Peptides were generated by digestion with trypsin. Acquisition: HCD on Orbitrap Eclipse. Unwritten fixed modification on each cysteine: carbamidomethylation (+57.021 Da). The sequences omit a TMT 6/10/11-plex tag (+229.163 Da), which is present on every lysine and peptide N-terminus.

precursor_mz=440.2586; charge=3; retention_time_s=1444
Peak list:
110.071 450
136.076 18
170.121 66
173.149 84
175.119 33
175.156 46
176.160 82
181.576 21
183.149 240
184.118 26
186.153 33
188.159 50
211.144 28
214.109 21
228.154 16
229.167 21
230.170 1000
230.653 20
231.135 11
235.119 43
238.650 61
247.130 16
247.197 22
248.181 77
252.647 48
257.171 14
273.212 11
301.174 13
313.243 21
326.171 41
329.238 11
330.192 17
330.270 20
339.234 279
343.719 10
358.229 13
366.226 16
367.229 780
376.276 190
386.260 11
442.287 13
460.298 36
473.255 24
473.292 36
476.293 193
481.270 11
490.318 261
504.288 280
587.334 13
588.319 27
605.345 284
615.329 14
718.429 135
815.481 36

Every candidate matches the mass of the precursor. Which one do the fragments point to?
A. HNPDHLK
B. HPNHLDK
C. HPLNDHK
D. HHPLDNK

Answer D: HHPLDNK.

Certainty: 0.99
Assignments: y1 = 376.276, y2 = 490.318, y3 = 605.345, y4 = 718.429, y5 = 815.481, b1 = 367.229, b1²⁺ = 184.118, b2 = 504.288, b2²⁺ = 252.647, b3²⁺ = 301.174, y2-NH3 = 473.292, y3-H2O = 587.334, y3-NH3 = 588.319, a1 = 339.234, a2 = 476.293, PL-CO internal = 183.149, PL internal = 211.144, HP internal = 235.119, PLD internal = 326.171, imm(H) = 110.071, tag ion = 230.170